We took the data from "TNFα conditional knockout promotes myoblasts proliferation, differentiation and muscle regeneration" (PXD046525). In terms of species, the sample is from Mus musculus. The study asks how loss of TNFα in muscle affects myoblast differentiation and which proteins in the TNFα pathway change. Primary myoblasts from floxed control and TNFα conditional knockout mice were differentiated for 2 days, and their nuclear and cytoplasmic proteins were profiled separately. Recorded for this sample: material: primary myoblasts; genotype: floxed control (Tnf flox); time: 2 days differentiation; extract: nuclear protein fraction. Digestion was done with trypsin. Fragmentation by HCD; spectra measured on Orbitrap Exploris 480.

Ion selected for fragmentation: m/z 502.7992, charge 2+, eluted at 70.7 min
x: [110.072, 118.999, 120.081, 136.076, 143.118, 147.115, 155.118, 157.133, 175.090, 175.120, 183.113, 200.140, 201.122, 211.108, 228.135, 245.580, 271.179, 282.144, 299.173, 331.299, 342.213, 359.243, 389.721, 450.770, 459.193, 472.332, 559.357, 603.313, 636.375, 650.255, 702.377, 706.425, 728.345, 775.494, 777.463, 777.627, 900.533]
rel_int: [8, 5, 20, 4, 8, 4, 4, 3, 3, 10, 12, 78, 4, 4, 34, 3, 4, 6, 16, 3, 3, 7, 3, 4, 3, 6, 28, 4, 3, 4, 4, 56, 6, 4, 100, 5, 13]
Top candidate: NLAFSLALR (0.99)
Mods: none; Formula: C46H77N13O12; Intensity explained: 80%; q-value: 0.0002; From protein: Integrator complex subunit 1 (Ints1, Q6P4S8); Position in protein: 2106-2114; Organism: Mus musculus; Precursor neutral mass: 1003.584 Da
Peak identities: 120.081 is imm F, 175.120 is y1, 183.113 is internal SL-H2O, 200.140 is a2, 201.122 is internal SL, 211.108 is b2-NH3, 228.135 is b2, 271.179 is a3, 282.144 is b3-NH3, 299.173 is b3, 342.213 is y3-NH3, 359.243 is y3, 472.332 is y4, 559.357 is y5, 706.425 is y6, 777.463 is y7